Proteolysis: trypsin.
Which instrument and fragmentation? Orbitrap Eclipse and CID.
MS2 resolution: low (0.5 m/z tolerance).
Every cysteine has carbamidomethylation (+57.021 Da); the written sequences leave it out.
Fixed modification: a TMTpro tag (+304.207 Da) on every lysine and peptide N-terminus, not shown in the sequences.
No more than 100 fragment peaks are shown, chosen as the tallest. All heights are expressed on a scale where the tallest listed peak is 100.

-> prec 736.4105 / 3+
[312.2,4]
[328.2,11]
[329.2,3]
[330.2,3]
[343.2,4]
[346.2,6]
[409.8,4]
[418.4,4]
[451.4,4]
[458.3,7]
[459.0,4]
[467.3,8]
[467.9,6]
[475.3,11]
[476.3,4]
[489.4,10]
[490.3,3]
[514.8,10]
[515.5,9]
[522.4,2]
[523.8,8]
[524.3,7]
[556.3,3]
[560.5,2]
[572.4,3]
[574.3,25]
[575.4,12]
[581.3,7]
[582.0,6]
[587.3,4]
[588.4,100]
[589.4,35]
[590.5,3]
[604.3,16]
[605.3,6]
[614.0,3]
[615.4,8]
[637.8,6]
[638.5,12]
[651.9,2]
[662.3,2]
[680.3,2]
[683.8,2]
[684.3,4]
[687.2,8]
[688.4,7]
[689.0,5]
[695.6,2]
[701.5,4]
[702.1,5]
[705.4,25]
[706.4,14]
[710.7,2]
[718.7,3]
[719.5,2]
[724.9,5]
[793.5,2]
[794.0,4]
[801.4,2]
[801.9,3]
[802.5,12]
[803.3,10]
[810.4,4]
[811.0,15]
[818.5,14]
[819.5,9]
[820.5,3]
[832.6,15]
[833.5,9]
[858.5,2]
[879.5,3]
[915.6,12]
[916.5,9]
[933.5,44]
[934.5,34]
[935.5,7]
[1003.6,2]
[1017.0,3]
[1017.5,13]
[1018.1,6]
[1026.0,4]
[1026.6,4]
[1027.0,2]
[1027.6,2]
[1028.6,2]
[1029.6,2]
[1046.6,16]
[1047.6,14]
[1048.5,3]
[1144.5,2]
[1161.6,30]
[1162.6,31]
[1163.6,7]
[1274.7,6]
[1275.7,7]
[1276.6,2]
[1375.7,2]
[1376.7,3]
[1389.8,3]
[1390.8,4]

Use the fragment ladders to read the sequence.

The precursor, m/z 736.4105 with charge state 3+, has neutral mass 2206.210 Da.

The y ions, taken from the C-terminus, build up from water plus a proton (19.018):
y2 312.2: +293.2 = a gap, perhaps H + R
y3 475.3: +163.1 = Y
y4 604.3: +129.0 = E
y5 705.4: +101.1 = T
y6 818.5: +113.1 = L/I
y7 933.5: +115.0 = D
y8 1046.6: +113.1 = L/I
y9 1161.6: +115.0 = D
y11 1375.7: +214.1 = a gap, perhaps D + V, or L/I + T
From the final y ion to the full peptide (MH+): 831.5 = a gap (residues unknown)

Start at 1.007 (a proton) and follow the b series from the N-terminus:
b1 418.4: +417.4 = L/I with the terminal +304.21
b2 489.4: +71.0 = A
b3 588.4: +99.0 = V
b5 832.6: +244.2 = a gap, perhaps D + E, or F + P, or L/I + M, or M(+15.99) + P
b 1389.8: +557.2 = a gap (residues unknown)

From these steps alone: LAV{244.2}{214.1}DLDLTEY{293.2}. Leu and Ile weigh the same, so both are written L.

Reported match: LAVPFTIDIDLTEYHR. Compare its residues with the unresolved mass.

Gap 244.2 -> PF (244.121)
Gap 214.1 -> TI (214.132)
Gap 293.2 -> HR (293.160)
Peptide mass: 2206.196 Da (calculated).

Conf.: 90%
Peak annotations: y2+ 312.2; b1+ 418.4; y3+ 475.3; y3+ isotope 476.3; b2+ 489.4; b2+ isotope 490.3; y8++ 523.8; a3+ 560.5; y4-NH3+ 587.3; b3+ 588.4; b3+ isotope 589.4; y4+ 604.3; y4+ isotope 605.3; y5+ 705.4; y5+ isotope 706.4; b12++ 802.5; y6+ 818.5; y6+ isotope 819.5; b5+ 832.6; b5+ isotope 833.5; b6-H2O+ or y7-H2O+ 915.6; y7+ 933.5; y7+ isotope 934.5; b15++ 1017.5; y8+ 1046.6; y9+ 1161.6; y11+ 1375.7; b10+ 1389.8